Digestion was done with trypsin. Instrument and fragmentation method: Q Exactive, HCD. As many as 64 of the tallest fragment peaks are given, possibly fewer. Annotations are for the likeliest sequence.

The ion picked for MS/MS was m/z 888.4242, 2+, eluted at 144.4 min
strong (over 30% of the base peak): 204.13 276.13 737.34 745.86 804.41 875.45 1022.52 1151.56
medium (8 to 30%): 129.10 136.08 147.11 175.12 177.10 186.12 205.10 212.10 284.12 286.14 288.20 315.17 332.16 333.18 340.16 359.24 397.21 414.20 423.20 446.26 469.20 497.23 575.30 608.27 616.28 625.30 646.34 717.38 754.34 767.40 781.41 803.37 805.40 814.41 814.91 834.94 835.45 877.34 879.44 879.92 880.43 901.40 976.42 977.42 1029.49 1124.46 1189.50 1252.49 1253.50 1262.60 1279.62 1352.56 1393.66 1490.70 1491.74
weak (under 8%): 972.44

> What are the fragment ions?
147.11 = y1 +K; 204.13 = y2 +G; 333.18 = y3 +E; 446.26 = y4 +L; 575.30 = y5 +E; 646.34 = y6 +A; 717.38 = y7 +A; 804.41 = y8 +S; 875.45 = y9 +A; 1022.52 = y10 +F; 1151.56 = y11 +E; 1279.62 = y12 +Q; 1393.66 = y13 +N; 1490.70 = y14 +P; 745.86 = y14++; 803.37 = y15++ +D; 286.14 = b3 +IGD; 497.23 = b5 +PN; 625.30 = b6 +Q; 754.34 = b7 +E; 901.40 = b8 +F; 972.44 = b9 +A; 129.10 = y1-H2O; 186.12 = y2-H2O; 315.17 = y3-H2O; 1262.60 = y12-NH3; 737.34 = y14-NH3++; 608.27 = b6-NH3; 879.92 = p-NH3++; 212.10 = internal-PN; 340.16 = internal-PNQ; 469.20 = internal-PNQE

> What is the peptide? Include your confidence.
IGDPNQEFASAAELEGK
Confidence: 99%
Close rivals: none

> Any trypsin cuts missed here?
No.